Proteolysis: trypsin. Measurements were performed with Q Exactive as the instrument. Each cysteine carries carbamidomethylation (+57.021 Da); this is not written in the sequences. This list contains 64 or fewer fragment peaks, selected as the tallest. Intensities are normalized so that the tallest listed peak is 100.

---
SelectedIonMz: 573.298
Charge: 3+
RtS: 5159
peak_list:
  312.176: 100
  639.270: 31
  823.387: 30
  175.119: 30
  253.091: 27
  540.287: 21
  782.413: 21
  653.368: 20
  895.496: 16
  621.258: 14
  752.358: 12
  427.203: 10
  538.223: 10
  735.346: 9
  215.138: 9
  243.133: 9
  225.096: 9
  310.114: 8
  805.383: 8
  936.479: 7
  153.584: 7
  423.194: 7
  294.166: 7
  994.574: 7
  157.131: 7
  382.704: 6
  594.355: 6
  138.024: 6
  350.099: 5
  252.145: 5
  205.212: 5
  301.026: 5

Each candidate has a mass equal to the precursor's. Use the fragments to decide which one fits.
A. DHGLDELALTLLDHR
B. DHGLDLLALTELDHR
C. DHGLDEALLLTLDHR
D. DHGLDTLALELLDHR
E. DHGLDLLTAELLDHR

The answer is D, DHGLDTLALELLDHR.

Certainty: 99%
Labelled peaks:
* 175.119 = y1
* 215.138 = internal-TL
* 225.096 = a2
* 243.133 = internal-LE
* 253.091 = b2
* 294.166 = y2-H2O
* 310.114 = b3
* 312.176 = y2
* 382.704 = y6-H2O²⁺
* 423.194 = b4
* 427.203 = y3
* 538.223 = b5
* 540.287 = y4
* 621.258 = b6-H2O
* 639.270 = b6
* 653.368 = y5
* 752.358 = b7
* 782.413 = y6
* 805.383 = b8-H2O
* 823.387 = b8
* 895.496 = y7
* 936.479 = b9